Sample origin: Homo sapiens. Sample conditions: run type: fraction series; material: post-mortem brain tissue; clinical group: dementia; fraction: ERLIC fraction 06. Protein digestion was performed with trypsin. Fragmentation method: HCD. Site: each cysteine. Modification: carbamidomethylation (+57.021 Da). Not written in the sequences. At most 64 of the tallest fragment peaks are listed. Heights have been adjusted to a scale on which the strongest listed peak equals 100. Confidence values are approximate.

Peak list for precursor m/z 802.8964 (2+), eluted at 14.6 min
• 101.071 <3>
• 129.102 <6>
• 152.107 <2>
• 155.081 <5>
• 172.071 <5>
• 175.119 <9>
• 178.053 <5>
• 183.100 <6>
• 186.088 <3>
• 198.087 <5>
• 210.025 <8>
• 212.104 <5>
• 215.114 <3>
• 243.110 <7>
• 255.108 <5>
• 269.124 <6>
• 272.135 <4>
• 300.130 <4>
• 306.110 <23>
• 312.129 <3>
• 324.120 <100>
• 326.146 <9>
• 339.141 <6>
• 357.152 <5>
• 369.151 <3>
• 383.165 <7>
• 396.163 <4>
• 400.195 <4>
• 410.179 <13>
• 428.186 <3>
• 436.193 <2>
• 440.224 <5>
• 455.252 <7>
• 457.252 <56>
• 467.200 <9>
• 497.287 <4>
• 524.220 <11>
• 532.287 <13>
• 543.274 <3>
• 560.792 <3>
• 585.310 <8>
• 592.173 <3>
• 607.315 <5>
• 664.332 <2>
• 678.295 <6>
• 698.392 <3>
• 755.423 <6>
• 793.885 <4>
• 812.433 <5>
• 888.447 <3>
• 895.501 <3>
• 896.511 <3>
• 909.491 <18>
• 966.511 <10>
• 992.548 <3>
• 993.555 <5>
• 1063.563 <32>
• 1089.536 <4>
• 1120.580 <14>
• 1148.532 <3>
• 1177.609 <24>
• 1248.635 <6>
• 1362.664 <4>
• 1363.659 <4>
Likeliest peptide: GGGAGGAGGPGPGGLQPGQR
Assignment confidence: 99%
Modifications: none; Matched intensity: 58%; Protein match: Voltage-dependent N-type calcium channel subunit alpha-1B (CACNA1B, Q00975); Position in protein: 23-42; Species: Homo sapiens
Assignments:
175.12,y1
457.25,y4
585.31,y5
698.39,y6
755.42,y7
812.43,y8
909.49,y9
966.51,y10
1063.56,y11
532.29,y11^2+
1120.58,y12
560.79,y12^2+
1177.61,y13
1248.64,y14
1362.66,y16
172.07,b3
243.11,b4
300.13,b5
357.15,b6
428.19,b7
1148.53,b16
440.22,y4-NH3
339.14,b6-H2O
410.18,b7-H2O
467.20,b8-H2O
524.22,b9-H2O
678.30,b11-H2O
215.11,a4
272.14,a5
400.20,a7
793.89,prec-H2O^2+
155.08,int(GP)
186.09,int(GQ)
212.10,int(GGP)
269.12,int(GGPG)
101.07,immonium Q
1363.66,y16 isotope